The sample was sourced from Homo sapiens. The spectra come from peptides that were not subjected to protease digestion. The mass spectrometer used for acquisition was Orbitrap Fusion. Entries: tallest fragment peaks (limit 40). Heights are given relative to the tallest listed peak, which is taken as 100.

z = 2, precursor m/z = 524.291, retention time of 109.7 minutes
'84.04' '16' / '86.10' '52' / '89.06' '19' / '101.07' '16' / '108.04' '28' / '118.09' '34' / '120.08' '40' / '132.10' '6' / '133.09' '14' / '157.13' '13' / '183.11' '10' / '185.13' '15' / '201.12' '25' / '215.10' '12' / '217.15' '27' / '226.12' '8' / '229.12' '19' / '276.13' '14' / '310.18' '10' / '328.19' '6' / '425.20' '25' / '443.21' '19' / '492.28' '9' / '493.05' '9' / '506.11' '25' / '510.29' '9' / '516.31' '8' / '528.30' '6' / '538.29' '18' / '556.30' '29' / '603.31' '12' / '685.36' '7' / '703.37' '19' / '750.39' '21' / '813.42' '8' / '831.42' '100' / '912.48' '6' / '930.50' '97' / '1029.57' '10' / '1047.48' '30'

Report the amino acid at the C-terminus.
Valine [V].

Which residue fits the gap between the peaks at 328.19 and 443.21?
The gap amounts to 115.02; the matching residue is aspartate (D) at residue mass 115.03.

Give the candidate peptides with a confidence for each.
EVVDIFQVV
Estimated confidence: very strong, 99%

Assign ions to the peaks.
[(84.04, "immonium E-H2O"), (86.10, "immonium L/I"), (101.07, "immonium Q"), (118.09, "y1"), (120.08, "immonium F"), (201.12, "a2"), (215.10, "int. VD"), (217.15, "y2"), (229.12, "b2"), (276.13, "int. FQ"), (310.18, "b3-H2O"), (328.19, "b3"), (425.20, "b4-H2O"), (443.21, "b4"), (492.28, "y4"), (528.30, "a5"), (538.29, "b5-H2O"), (556.30, "b5"), (685.36, "b6-H2O"), (703.37, "b6"), (813.42, "b7-H2O"), (831.42, "b7"), (912.48, "b8-H2O"), (930.50, "b8")]

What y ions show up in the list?
y1, y2 and y4.